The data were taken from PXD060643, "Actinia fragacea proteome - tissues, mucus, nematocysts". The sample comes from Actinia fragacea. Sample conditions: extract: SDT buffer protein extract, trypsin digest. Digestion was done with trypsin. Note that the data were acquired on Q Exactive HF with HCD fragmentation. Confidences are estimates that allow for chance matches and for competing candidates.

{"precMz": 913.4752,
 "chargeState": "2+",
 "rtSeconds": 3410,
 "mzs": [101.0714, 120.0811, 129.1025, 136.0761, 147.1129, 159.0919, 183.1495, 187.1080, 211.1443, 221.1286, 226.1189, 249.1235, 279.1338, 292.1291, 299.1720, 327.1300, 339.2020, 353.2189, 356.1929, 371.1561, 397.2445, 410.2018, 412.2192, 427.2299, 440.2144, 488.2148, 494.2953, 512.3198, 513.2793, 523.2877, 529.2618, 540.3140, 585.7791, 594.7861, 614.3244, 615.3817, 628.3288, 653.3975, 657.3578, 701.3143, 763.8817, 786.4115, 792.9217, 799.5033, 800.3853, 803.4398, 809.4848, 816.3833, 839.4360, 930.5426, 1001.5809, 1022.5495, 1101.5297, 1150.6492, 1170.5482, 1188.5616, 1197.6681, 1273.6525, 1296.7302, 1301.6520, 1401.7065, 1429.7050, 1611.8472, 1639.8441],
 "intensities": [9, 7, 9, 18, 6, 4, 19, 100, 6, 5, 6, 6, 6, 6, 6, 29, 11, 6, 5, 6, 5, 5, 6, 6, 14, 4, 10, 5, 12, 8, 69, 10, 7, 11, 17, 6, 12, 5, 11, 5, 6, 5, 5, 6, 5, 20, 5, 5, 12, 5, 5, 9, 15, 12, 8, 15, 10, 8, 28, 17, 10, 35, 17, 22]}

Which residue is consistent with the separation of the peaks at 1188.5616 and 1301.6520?
Between the peaks lies a gap of 113.0904, matching leucine or isoleucine (L/I), for which the residue mass is 113.0841.

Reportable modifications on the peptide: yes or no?
Negative.

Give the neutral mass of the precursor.
1824.936 Da [(m/z − 1.00728) × 2].

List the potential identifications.
RIQDTPQFDSIQPIPA
Reliability: confident, 99%

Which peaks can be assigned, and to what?
Q immonium	101.07
F immonium	120.08
y2+	187.11
internal-IQP	339.20
y4+	397.24
internal-PQFD	488.21
b4+	513.28
b10-H2O++	585.78
b10++	594.79
b5+	614.32
b13++	763.88
b7+	839.44
b9+	1101.53
b10-H2O+	1170.55
b10+	1188.56
a11+	1273.65
b11+	1301.65
a12+	1401.71
b12+	1429.71
a14+	1611.85
b14+	1639.84

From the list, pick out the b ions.
b4, b5, b7, b9, b10, b11, b12, b13 and b14.

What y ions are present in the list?
y2 and y4.

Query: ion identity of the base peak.
The m/z 187.1080 peak is y2+, meaning the last 2 residues (PA), charge 1+.

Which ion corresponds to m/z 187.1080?
The peak at m/z 187.1080 belongs to y2+, i.e. the last 2 residues (PA), charge 1+.